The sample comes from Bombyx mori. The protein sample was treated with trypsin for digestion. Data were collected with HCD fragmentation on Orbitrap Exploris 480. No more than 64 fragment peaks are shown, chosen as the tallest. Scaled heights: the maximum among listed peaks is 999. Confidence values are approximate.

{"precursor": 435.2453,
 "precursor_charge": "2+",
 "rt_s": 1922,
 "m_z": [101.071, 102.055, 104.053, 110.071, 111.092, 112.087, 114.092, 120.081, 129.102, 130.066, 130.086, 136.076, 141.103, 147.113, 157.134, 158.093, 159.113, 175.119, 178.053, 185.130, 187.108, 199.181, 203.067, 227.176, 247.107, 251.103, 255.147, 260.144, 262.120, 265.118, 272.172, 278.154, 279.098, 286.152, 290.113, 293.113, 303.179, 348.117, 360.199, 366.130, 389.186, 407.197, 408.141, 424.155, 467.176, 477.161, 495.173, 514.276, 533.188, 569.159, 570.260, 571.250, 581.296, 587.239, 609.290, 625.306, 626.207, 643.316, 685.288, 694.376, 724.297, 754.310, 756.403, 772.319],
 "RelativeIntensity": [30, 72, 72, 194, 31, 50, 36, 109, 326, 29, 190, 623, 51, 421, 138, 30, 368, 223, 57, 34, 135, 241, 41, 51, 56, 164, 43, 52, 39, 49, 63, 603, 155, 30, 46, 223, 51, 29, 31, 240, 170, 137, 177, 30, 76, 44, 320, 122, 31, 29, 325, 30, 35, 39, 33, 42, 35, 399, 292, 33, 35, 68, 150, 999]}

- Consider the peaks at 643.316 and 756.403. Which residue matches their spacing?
  The gap equals 113.087 and corresponds to leucine or isoleucine (L/I), which has a residue mass of 113.084.

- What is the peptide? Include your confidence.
  LLEQNPR 98%

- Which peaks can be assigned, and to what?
  175.119 = y1 | 272.172 = y2 | 514.276 = y4 | 643.316 = y5 | 756.403 = y6 | 227.176 = b2 | 158.093 = y1-NH3 | 255.147 = y2-NH3 | 625.306 = y5-H2O | 581.296 = b5-NH3 | 199.181 = a2 | 101.071 = imm Q | 102.055 = imm E | 112.087 = imm R-NH3
Looks chimeric with: VSDYEMK (2+, m/z 436.20): 147.113 = y1 | 187.108 = b2 | 278.154 = y2 | 407.197 = y3 | 570.260 = y4 | 685.288 = y5 | 772.319 = y6